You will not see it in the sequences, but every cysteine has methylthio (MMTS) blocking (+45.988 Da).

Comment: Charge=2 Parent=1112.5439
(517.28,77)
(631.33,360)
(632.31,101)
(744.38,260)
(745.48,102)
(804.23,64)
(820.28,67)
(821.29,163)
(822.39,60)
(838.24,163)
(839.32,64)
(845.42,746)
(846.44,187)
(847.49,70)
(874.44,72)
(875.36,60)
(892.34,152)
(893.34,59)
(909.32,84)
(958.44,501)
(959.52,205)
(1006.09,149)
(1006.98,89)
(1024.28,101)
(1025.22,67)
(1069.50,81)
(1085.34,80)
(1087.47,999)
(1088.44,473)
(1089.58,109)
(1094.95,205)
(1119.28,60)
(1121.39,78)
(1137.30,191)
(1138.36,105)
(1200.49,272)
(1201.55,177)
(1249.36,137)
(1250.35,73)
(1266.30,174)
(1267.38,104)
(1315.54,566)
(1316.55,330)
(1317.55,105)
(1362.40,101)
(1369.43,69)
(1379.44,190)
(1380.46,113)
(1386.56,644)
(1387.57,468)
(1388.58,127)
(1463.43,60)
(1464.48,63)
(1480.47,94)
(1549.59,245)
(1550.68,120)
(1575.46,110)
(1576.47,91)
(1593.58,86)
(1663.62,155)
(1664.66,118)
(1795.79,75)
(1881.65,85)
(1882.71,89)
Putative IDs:
1. NVESMNYADIELTINALGEK [99%]
Formula: C95H154N24O35S
Share of listed intensity explained: 88%
Bond coverage: 12 of 19
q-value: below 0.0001
Protein match: Dihydrolipoyllysine-residue succinyltransferase component of 2-oxoglutarate dehydrogenase complex, mitochondrial (BEMITA_LOCUS12529, A0A9P0AL54)
Organism: Bemisia tabaci
Marked peaks:
517.28: y5
631.33: y6
632.31: y6 isotope
744.38: y7
745.48: y7 isotope
820.28: b7-H2O
821.29: b7-NH3
822.39: b7-NH3 isotope
838.24: b7
839.32: b7 isotope
845.42: y8
846.44: y8 isotope
892.34: b8-NH3
893.34: b8-NH3 isotope
909.32: b8
958.44: y9
959.52: y9 isotope
1006.09: y18++ or b9-H2O
1024.28: b9
1025.22: b9 isotope
1069.50: y10-H2O
1087.47: y10
1088.44: y10 isotope
1119.28: b10-H2O
1137.30: b10
1138.36: b10 isotope
1200.49: y11
1201.55: y11 isotope
1249.36: b11-NH3
1250.35: b11-NH3 isotope
1266.30: b11
1267.38: b11 isotope
1315.54: y12
1316.55: y12 isotope
1362.40: b12-NH3
1369.43: y13-NH3
1379.44: b12
1380.46: b12 isotope
1386.56: y13
1387.57: y13 isotope
1463.43: b13-NH3
1464.48: b13-NH3 isotope
1480.47: b13
1549.59: y14
1550.68: y14 isotope
1593.58: b14
1663.62: y15
1664.66: y15 isotope
1881.65: y17
1882.71: y17 isotope

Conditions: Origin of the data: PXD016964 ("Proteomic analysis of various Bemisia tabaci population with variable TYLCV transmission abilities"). Species: Bemisia tabaci. Digestion: trypsin. Data acquired on LTQ Orbitrap Velos. Low-resolution MS/MS; allow 0.5 m/z on fragment masses.